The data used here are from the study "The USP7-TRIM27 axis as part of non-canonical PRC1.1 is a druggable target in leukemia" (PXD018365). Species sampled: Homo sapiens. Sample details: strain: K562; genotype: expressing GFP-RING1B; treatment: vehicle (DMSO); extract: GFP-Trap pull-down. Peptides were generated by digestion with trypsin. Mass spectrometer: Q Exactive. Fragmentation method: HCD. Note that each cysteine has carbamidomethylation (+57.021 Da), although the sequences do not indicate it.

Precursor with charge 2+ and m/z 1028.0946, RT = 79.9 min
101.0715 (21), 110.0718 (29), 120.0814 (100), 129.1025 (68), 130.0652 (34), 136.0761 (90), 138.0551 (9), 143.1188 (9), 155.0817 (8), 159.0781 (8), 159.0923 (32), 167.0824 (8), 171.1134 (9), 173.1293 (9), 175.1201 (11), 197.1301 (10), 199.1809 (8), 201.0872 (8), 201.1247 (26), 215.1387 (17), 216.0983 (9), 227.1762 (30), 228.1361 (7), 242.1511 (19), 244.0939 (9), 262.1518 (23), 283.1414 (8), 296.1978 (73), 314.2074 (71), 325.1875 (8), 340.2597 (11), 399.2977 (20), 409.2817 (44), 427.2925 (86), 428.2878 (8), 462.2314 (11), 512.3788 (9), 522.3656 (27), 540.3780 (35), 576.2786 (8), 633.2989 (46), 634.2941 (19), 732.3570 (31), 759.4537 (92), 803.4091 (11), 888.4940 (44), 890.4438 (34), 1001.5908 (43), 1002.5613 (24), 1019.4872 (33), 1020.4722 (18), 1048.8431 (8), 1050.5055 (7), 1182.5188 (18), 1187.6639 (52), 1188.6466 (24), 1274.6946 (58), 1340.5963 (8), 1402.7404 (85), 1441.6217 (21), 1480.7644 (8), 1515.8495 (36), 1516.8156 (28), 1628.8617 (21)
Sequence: ISLLLIQSWLEPVQFLR, fairly confident
Modifications: none
Elemental formula: C99H159N23O24
Calculated monoisotopic mass: 2054.1928 Da
Intensity explained: 60%
Cleavages seen: 11 of 16
Protein match: Somatotropin (GH1, P01241)
Location: 104-120
Species: Homo sapiens
Order not fixed by the main ion series: I1-S2, P12-L16
Marked peaks:
101.0715 21 Q immonium
110.0718 29 unassigned
120.0814 100 F immonium
129.1025 68 unassigned
130.0652 34 unassigned
136.0761 90 unassigned
138.0551 9 unassigned
143.1188 9 unassigned
155.0817 8 unassigned
159.0781 8 unassigned
159.0923 32 W immonium
167.0824 8 unassigned
171.1134 9 unassigned
173.1293 9 a2
175.1201 11 y1
197.1301 10 internal PV
199.1809 8 internal LL-CO
201.0872 8 unassigned
201.1247 26 b2
215.1387 17 unassigned
216.0983 9 internal QS
227.1762 30 internal LL
228.1361 7 internal VQ
242.1511 19 internal IQ
244.0939 9 unassigned
262.1518 23 unassigned
283.1414 8 unassigned
296.1978 73 b3-H2O
314.2074 71 b3
325.1875 8 internal PVQ
340.2597 11 internal LLL
399.2977 20 a4
409.2817 44 b4-H2O
427.2925 86 b4
428.2878 8 unassigned
462.2314 11 unassigned
512.3788 9 a5
522.3656 27 b5-H2O
540.3780 35 b5
576.2786 8 unassigned
633.2989 46 unassigned
634.2941 19 unassigned
732.3570 31 unassigned
759.4537 92 y6
803.4091 11 unassigned
888.4940 44 y7
890.4438 34 unassigned
1001.5908 43 y8
1002.5613 24 unassigned
1019.4872 33 unassigned
1020.4722 18 unassigned
1048.8431 8 unassigned
1050.5055 7 unassigned
1182.5188 18 unassigned
1187.6639 52 y9
1188.6466 24 unassigned
1274.6946 58 y10
1340.5963 8 unassigned
1402.7404 85 y11
1441.6217 21 unassigned
1480.7644 8 unassigned
1515.8495 36 y12
1516.8156 28 unassigned
1628.8617 21 unassigned